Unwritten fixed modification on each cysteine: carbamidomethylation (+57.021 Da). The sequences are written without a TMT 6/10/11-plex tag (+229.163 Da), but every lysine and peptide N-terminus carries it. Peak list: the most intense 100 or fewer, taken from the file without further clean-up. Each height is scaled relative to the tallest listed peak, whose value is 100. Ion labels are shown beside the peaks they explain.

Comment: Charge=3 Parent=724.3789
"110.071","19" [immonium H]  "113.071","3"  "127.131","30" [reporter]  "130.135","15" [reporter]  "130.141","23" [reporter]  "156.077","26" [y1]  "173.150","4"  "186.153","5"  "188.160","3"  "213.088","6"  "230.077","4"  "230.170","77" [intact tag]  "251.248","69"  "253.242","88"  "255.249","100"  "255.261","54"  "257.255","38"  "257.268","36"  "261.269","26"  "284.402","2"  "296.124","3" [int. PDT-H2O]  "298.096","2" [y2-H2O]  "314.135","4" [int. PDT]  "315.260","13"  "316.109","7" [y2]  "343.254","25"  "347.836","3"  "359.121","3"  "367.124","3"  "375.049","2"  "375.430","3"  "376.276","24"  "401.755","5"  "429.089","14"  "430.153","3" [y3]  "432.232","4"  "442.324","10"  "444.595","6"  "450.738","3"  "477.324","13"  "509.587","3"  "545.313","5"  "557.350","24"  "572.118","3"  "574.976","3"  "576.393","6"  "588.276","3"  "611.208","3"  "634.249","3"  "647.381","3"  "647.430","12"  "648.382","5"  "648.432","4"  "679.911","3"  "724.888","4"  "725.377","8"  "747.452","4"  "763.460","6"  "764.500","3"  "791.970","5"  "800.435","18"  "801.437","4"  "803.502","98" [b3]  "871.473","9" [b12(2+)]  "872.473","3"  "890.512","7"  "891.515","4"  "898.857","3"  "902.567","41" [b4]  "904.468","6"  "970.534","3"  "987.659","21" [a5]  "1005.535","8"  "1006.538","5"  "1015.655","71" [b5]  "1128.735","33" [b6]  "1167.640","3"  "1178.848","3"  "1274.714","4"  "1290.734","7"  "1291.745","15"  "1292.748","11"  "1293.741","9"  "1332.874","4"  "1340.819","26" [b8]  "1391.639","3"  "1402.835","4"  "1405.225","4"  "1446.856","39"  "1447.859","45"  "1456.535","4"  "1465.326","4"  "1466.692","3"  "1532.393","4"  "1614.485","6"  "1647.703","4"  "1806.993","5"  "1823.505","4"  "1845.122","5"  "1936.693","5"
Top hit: TKDVLLPDTANDNCH
Est. probability: 99%
Could also be: nothing close
Modified residues: only the fixed ones
Molecular formula: C86[13C]8H153N23[15N]2O31S
Calculated mass: 2170.1094 Da
Matched intensity: 35%
Cleavages seen: 8 of 14
Neutral mass: 2170.115 Da
Stretches of unproven order: T1-D3, P7-D8, T9-D12

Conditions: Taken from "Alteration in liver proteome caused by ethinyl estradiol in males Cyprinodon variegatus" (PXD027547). Sample: Cyprinodon variegatus. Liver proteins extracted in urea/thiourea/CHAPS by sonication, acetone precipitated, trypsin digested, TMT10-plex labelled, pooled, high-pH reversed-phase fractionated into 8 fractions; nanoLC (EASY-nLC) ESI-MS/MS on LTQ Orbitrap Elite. Experimental condition: run type: fraction series; material: liver; sex: male; TMT mix: 5 ethinyl estradiol 100 ng/L pools and 5 solvent control (DMSO) pools; time: 7 days exposure. Digestion of the proteins employed trypsin. Instrument for these spectra: LTQ Orbitrap Elite.